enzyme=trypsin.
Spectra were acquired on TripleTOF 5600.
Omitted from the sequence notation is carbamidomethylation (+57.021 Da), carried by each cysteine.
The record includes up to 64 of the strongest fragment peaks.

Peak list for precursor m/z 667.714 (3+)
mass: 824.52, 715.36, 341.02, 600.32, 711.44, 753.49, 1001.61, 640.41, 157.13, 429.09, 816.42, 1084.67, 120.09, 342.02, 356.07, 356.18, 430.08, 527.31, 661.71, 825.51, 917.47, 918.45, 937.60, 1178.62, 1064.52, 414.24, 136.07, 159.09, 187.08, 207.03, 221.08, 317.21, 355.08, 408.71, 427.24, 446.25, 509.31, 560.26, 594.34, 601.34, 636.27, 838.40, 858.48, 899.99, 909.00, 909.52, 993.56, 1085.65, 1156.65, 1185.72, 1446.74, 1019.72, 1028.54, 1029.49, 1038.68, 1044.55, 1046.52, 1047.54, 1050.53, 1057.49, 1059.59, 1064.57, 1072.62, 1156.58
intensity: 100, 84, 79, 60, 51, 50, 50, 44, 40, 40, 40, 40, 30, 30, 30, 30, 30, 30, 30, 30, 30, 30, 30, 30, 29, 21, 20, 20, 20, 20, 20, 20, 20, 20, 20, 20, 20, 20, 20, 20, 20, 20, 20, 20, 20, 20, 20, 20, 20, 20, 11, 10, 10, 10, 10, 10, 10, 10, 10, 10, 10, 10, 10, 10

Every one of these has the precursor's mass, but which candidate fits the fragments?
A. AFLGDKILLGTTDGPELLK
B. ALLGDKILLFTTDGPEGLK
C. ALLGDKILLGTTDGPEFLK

B (ALLGDKILLFTTDGPEGLK).

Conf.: 99%
Fragment ions: {"y8^2+": 408.71, "y4": 446.25, "y6": 600.32, "prec-H2O^3+": 661.71, "b7": 711.44, "y7": 715.36, "y8": 816.42, "b8": 824.52, "y17-H2O^2+": 899.99, "y17^2+": 909.00, "y9": 917.47, "b9": 937.60, "y10-H2O": 1046.52, "y10": 1064.52, "b10": 1084.67, "b11": 1185.72}